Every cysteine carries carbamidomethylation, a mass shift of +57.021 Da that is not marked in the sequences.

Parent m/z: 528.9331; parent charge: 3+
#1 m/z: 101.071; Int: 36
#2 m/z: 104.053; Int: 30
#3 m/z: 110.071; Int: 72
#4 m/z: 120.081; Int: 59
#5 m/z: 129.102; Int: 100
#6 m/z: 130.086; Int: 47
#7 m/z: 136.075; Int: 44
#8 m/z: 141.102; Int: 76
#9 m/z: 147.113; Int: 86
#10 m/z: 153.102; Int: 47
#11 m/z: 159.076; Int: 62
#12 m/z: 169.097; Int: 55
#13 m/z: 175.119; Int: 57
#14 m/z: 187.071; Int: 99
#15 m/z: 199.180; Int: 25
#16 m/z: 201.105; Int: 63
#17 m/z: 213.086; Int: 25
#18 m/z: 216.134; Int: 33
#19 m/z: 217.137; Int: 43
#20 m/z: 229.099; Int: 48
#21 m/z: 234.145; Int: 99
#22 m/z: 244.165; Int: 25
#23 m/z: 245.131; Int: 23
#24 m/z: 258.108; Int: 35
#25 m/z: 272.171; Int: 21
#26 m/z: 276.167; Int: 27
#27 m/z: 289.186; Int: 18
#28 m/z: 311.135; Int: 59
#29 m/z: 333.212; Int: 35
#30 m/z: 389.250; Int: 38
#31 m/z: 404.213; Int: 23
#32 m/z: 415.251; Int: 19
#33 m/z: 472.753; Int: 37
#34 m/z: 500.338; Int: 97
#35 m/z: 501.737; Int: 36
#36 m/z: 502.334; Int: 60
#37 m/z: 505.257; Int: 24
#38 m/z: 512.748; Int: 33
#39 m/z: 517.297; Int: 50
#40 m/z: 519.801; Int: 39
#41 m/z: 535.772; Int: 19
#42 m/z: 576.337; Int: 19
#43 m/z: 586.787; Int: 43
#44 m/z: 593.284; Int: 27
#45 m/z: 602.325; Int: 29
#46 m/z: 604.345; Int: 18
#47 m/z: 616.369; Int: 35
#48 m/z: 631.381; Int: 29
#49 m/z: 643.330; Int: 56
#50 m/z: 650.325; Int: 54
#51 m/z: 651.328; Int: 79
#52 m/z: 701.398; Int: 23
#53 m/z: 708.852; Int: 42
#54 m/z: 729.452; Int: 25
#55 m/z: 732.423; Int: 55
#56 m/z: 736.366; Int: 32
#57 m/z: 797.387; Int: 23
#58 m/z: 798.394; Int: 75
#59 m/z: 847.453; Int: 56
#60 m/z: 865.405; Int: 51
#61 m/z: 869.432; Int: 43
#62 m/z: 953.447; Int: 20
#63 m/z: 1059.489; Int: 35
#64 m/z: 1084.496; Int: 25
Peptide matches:
1. APMLLGHECSGVVSK (confidence 99%)
Monoisotopic mass: 1583.7800 Da | Protein match: Sorbitol dehydrogenase (DPMN_051094, A0A9D4HMZ2) | Protein positions: 27-41 | Measured neutral mass: 1583.777 Da | Peptide ends: one end was not made by the enzyme | Residues whose order the peaks leave open: S10-V12
Labelled peaks:
#1 m/z: 101.071; Int: 36 <unknown>
#2 m/z: 104.053; Int: 30 <imm M>
#3 m/z: 110.071; Int: 72 <imm H>
#4 m/z: 120.081; Int: 59 <unknown>
#5 m/z: 129.102; Int: 100 <y1-H2O>
#6 m/z: 130.086; Int: 47 <y1-NH3>
#7 m/z: 136.075; Int: 44 <unknown>
#8 m/z: 141.102; Int: 76 <a2>
#9 m/z: 147.113; Int: 86 <y1>
#10 m/z: 153.102; Int: 47 <unknown>
#11 m/z: 159.076; Int: 62 <unknown>
#12 m/z: 169.097; Int: 55 <b2>
#13 m/z: 175.119; Int: 57 <unknown>
#14 m/z: 187.071; Int: 99 <unknown>
#15 m/z: 199.180; Int: 25 <unknown>
#16 m/z: 201.105; Int: 63 <unknown>
#17 m/z: 213.086; Int: 25 <unknown>
#18 m/z: 216.134; Int: 33 <y2-H2O>
#19 m/z: 217.137; Int: 43 <unknown>
#20 m/z: 229.099; Int: 48 <unknown>
#21 m/z: 234.145; Int: 99 <y2>
#22 m/z: 244.165; Int: 25 <unknown>
#23 m/z: 245.131; Int: 23 <unknown>
#24 m/z: 258.108; Int: 35 <unknown>
#25 m/z: 272.171; Int: 21 <unknown>
#26 m/z: 276.167; Int: 27 <unknown>
#27 m/z: 289.186; Int: 18 <unknown>
#28 m/z: 311.135; Int: 59 <unknown>
#29 m/z: 333.212; Int: 35 <y3>
#30 m/z: 389.250; Int: 38 <unknown>
#31 m/z: 404.213; Int: 23 <unknown>
#32 m/z: 415.251; Int: 19 <y4-NH3>
#33 m/z: 472.753; Int: 37 <unknown>
#34 m/z: 500.338; Int: 97 <unknown>
#35 m/z: 501.737; Int: 36 <y9^2>
#36 m/z: 502.334; Int: 60 <unknown>
#37 m/z: 505.257; Int: 24 <y14^3>
#38 m/z: 512.748; Int: 33 <unknown>
#39 m/z: 517.297; Int: 50 <unknown>
#40 m/z: 519.801; Int: 39 <unknown>
#41 m/z: 535.772; Int: 19 <unknown>
#42 m/z: 576.337; Int: 19 <y6>
#43 m/z: 586.787; Int: 43 <y11^2>
#44 m/z: 593.284; Int: 27 <unknown>
#45 m/z: 602.325; Int: 29 <unknown>
#46 m/z: 604.345; Int: 18 <unknown>
#47 m/z: 616.369; Int: 35 <unknown>
#48 m/z: 631.381; Int: 29 <unknown>
#49 m/z: 643.330; Int: 56 <y12^2>
#50 m/z: 650.325; Int: 54 <unknown>
#51 m/z: 651.328; Int: 79 <unknown>
#52 m/z: 701.398; Int: 23 <unknown>
#53 m/z: 708.852; Int: 42 <y13^2>
#54 m/z: 729.452; Int: 25 <unknown>
#55 m/z: 732.423; Int: 55 <unknown>
#56 m/z: 736.366; Int: 32 <y7>
#57 m/z: 797.387; Int: 23 <unknown>
#58 m/z: 798.394; Int: 75 <unknown>
#59 m/z: 847.453; Int: 56 <unknown>
#60 m/z: 865.405; Int: 51 <y8>
#61 m/z: 869.432; Int: 43 <unknown>
#62 m/z: 953.447; Int: 20 <unknown>
#63 m/z: 1059.489; Int: 35 <y10>
#64 m/z: 1084.496; Int: 25 <unknown>

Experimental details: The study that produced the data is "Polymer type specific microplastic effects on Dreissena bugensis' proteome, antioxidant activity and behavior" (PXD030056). Sample species: Dreissena rostriformis bugensis. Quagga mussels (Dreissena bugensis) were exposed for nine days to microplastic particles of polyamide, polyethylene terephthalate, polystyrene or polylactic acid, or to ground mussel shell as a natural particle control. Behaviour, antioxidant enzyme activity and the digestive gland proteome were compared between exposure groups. Recorded for this sample: material: digestive gland. The proteins were cleaved with trypsin. Instrument of acquisition: Q Exactive HF-X.